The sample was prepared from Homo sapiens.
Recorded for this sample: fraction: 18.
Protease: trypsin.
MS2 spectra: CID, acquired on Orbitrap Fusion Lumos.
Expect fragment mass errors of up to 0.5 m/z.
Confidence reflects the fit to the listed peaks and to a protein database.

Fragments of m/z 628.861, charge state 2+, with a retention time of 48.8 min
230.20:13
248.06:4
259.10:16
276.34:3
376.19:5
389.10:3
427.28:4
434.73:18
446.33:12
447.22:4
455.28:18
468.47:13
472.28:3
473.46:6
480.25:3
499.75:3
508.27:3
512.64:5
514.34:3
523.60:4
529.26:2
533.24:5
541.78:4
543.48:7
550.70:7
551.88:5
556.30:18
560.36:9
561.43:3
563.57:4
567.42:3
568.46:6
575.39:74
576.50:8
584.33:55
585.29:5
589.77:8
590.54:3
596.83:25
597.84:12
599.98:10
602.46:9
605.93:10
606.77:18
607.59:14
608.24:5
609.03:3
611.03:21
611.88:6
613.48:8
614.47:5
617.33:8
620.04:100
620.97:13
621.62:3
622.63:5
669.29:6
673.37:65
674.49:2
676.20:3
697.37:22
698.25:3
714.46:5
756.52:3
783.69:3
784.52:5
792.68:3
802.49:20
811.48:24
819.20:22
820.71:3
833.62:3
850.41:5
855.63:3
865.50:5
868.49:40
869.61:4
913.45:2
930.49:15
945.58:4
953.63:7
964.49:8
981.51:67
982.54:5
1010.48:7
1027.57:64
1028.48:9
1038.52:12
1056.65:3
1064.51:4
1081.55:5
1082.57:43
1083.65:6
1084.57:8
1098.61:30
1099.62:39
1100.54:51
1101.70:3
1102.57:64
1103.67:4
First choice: (tmt)-PQELNGITR
Certainty: 0.99
Calculated mass: 1255.7087 Da
Bonds covered: 8 of 8
Protein match: Fatty acid synthase (FASN, P49327)
Position in protein: 302-310
Precursor neutral mass: 1255.707 Da
Assigned peaks: {"y4": 446.33, "y5": 560.36, "y6": 673.37, "y7": 802.49, "y8": 930.49, "b2": 455.28, "b3": 584.33, "b4": 697.37, "b5": 811.48, "b6": 868.49, "b7": 981.51, "b8": 1082.57, "y2-NH3": 259.10, "y7-H2O": 784.52, "y8-NH3": 913.45, "b6-H2O": 850.41, "b7-NH3": 964.49, "b8-H2O": 1064.51, "a2": 427.28, "a3": 556.30, "prec-H2O 2+": 620.04, "y4 isotope": 447.22, "y5 isotope": 561.43, "b3 isotope": 585.29, "y6 isotope": 674.49, "b4 isotope": 698.25, "b6 isotope": 869.61, "b7 isotope": 982.54, "b8 isotope": 1083.65}